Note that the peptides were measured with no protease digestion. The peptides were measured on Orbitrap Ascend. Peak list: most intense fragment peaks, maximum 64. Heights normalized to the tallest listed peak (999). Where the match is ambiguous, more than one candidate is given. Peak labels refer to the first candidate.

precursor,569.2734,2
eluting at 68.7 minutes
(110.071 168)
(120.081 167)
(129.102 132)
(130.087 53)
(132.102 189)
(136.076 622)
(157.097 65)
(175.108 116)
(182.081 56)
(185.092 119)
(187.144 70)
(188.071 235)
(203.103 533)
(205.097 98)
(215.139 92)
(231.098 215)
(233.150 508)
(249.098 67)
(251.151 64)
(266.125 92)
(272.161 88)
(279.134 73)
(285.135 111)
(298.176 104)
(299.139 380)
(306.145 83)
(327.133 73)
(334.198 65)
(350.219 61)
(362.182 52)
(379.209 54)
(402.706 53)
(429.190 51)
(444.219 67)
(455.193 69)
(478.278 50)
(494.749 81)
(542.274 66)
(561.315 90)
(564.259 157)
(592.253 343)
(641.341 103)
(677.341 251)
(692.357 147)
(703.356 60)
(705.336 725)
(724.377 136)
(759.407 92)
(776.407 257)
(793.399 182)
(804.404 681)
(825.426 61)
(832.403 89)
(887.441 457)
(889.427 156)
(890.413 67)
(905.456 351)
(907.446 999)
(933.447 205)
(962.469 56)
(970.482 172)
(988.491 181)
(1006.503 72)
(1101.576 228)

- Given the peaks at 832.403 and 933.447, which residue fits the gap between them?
  The spacing of 101.044 matches threonine (T), whose residue mass is 101.048.

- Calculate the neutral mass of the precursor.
  In daltons, 1136.532, from (m/z − 1.00728) × 2.

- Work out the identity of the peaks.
  205.097 [y1] | 306.145 [y2] | 561.315 [y4] | 692.357 [y5] | 793.399 [y6] | 907.446 [y7] | 231.098 [b2] | 832.403 [b7] | 933.447 [b8] | 890.413 [y7-NH3] | 327.133 [b3-H2O] | 203.103 [a2]

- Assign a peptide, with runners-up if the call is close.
    TENTMRVTW, 99%
Likely also present: YYQHIVTTL (2+, m/z 569.30): 132.102 [y1] | 233.150 [y2] | 334.198 [y3] | 455.193 [b3] | 592.253 [b4] | 705.336 [b5] | 804.404 [b6] | 905.456 [b7] | 1006.503 [b8]